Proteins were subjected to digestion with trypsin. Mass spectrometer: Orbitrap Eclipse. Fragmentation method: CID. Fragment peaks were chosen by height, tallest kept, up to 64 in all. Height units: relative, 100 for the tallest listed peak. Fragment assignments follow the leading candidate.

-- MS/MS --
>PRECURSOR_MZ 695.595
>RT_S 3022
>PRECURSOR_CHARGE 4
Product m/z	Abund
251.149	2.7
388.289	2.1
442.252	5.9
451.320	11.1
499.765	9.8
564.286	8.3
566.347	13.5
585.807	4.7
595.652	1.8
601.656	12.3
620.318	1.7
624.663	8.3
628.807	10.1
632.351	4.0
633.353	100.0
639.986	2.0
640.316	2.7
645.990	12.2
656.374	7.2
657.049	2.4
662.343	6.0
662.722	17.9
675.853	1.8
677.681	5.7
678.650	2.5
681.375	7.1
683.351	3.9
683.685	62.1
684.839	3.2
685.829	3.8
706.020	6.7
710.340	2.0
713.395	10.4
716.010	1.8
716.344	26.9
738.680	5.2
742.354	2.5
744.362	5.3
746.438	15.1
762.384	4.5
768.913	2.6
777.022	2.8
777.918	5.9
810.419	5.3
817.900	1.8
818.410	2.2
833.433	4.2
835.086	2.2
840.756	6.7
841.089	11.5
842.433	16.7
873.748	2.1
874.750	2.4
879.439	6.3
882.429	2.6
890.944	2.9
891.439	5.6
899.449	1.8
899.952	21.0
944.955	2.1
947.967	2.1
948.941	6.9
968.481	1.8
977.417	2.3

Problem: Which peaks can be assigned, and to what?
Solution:
mz,ion
451.320,y1 +K(+304.21)
566.347,y2 +D
681.375,y3 +D
810.419,y4 +E
977.417,y5 +S(+79.97)
762.384,y7^2 +NK(+304.21)
948.941,y10^2 +DEE
678.650,y11^3 +H
716.344,y12^3 +I
633.353,b3 +(+304.21)-NVD
746.438,b4 +I
442.252,b5^2 +H
499.765,b6^2 +D
564.286,b7^2 +E
628.807,b8^2 +E
685.829,b9^2 +N
601.656,b10^3 +K(+304.21)
738.680,b13^3 +S(+79.97)ED
777.022,b14^3 +D
879.439,y5-H3PO4
656.374,y6-H3PO4^2
713.395,y7-H3PO4^2
777.918,y8-H3PO4^2
817.900,y8-H2O^2
842.433,y9-H3PO4^2
882.429,y9-H2O^2
899.952,y10-H3PO4^2
968.481,y11-H3PO4^2
251.149,int(IH)

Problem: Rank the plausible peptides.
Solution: (+304.21)-NVDIHDEENK(+304.21)S(+79.97)EDDK(+304.21)
Match confidence: very strong

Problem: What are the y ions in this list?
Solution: y1, y2, y3, y4, y5, y7, y10, y11 and y12.

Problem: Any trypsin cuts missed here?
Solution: After K10; 1 in total.